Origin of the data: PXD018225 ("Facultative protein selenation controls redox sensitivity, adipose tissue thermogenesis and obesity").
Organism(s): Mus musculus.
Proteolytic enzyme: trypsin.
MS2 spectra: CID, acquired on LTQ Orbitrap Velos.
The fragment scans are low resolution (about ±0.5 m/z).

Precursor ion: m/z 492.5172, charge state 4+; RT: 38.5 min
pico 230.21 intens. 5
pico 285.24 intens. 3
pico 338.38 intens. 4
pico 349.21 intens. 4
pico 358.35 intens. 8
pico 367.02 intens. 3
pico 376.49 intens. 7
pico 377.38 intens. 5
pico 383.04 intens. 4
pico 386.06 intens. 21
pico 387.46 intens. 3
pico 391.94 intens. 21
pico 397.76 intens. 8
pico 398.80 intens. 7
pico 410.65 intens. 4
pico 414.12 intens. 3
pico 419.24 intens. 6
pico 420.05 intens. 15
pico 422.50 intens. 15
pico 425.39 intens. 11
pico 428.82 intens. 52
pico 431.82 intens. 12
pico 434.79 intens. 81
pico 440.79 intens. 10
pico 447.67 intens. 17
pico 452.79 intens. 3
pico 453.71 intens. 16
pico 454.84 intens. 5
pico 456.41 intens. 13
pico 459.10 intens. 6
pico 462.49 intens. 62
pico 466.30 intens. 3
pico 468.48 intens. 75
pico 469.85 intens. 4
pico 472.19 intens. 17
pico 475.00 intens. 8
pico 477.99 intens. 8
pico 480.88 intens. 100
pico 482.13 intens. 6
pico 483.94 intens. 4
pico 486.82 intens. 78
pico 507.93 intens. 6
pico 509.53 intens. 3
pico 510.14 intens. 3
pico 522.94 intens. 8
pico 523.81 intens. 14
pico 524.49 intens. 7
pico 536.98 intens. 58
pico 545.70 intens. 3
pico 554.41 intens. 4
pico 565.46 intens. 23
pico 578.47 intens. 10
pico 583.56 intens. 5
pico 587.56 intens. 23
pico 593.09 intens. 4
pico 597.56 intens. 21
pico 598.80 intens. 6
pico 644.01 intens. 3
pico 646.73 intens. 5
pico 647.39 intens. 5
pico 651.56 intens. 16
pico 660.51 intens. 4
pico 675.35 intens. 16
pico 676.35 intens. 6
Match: (tmt)-QWHVEHFVC(nem)AK(tmt) 98%
PTMs: a TMT 6/10/11-plex tag on the N-terminus, N-ethylmaleimide on C9 and a TMT 6/10/11-plex tag on K11 | Calculated mass: 1966.0289 Da | Backbone bonds with an ion: 3 of 10 | Precursor neutral mass: 1966.040 Da
Peak labels:
b7++ 597.56
y3 675.35
b6++ 523.81
b8+++ 431.82
b1 or y1-H2O 358.35
y3 M+1 676.35